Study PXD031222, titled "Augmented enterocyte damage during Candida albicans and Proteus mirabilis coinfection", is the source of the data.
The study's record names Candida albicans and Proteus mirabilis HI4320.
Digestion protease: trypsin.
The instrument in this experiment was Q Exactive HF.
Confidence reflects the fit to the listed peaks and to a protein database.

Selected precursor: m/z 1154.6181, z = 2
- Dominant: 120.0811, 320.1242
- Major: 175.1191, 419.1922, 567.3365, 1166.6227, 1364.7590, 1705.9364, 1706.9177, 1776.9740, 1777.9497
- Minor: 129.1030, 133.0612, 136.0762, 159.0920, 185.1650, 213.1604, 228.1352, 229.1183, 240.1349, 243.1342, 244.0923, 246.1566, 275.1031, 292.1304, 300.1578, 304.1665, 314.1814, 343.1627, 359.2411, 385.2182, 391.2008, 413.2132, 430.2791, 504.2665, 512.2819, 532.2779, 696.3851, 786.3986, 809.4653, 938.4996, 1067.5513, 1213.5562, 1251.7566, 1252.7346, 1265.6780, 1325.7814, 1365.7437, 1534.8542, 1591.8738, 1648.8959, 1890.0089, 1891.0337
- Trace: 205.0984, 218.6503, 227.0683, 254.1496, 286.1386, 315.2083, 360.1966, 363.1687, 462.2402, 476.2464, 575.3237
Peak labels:
| m/z | ion |
|---|---|
| 175.12 | y1 |
| 246.16 | y2 |
| 359.24 | y3 |
| 430.28 | y4 |
| 567.34 | y5 |
| 696.39 | y6 |
| 809.47 | y7 |
| 938.50 | y8 |
| 1067.55 | y9 |
| 1166.62 | y10 |
| 1265.68 | y11 |
| 1364.76 | y12 |
| 1534.85 | y14 |
| 1591.87 | y15 |
| 1648.90 | y16 |
| 1705.94 | y17 |
| 1776.97 | y18 |
| 320.12 | b3 |
| 419.19 | b4 |
| 532.28 | b5 |
| 292.13 | a3 |
| 391.20 | a4 |
| 185.17 | int VI-CO |
| 205.10 | int GF |
| 213.16 | int VI |
| 228.14 | int GGI |
| 229.12 | int VE |
| 243.13 | int EL |
| 304.17 | int GFV |
| 120.08 | immonium F |
Call: DGFVIAGGGGIVVVEELEHALAR
Conf.: firm
Modified residues: none
Elemental formula: C103H166N28O32
Monoisotopic mass: 2307.2223 Da
Error: -0.3 ppm
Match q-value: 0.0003
Organism: Proteus mirabilis
Order not fixed by the main ion series: D1-F3, G10-I11